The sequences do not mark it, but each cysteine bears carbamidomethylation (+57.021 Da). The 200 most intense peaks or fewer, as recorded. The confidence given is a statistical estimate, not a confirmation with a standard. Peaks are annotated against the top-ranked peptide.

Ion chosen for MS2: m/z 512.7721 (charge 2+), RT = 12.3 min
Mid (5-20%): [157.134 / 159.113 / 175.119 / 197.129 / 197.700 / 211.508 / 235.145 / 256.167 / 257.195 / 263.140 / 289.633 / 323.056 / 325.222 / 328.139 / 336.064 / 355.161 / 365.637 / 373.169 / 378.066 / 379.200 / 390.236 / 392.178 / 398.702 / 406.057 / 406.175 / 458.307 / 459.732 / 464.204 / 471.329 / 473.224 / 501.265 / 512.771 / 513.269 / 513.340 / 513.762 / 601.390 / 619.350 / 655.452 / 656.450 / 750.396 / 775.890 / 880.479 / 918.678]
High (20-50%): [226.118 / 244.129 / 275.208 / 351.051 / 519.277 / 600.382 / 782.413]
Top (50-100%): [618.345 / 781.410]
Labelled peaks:
275.208: y2
390.236: y3
519.277: y4
618.345: y5
781.410: y6
880.479: y7
244.129: b3
257.195: y2-H2O
501.265: y4-H2O
226.118: b3-H2O
512.771: p 2+
235.145: internal VY-CO
263.140: internal VY
355.161: internal EDK-H2O
373.169: internal EDK
513.269: p 2+ 13C
619.350: y5 13C
782.413: y6 13C
Assignment: GSVYVEDKK
Confidence: 90%
PTMs: none
Molecular formula: C45H73N11O16
Monoisotopic mass: 1023.5237 Da
Precursor error: +5.8 ppm
Matched intensity: 56%
Bond coverage: 6 of 8
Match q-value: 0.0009
Protein: Reverse gyrase 1 (rgy1, O67037)
Taxon: Aquifex aeolicus
Neutral mass: 1023.530 Da
Order not fixed by the main ion series: G1-S2

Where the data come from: The sample derives from Aquifex aeolicus. Conditions of this sample: strain: VF5; material: cells; medium: SME mineral medium with H2/CO2 and thiosulfate; time: late exponential phase; extract: soluble fraction. The peptides come from proteins digested with trypsin. Note that the data were acquired on Q Exactive with HCD fragmentation.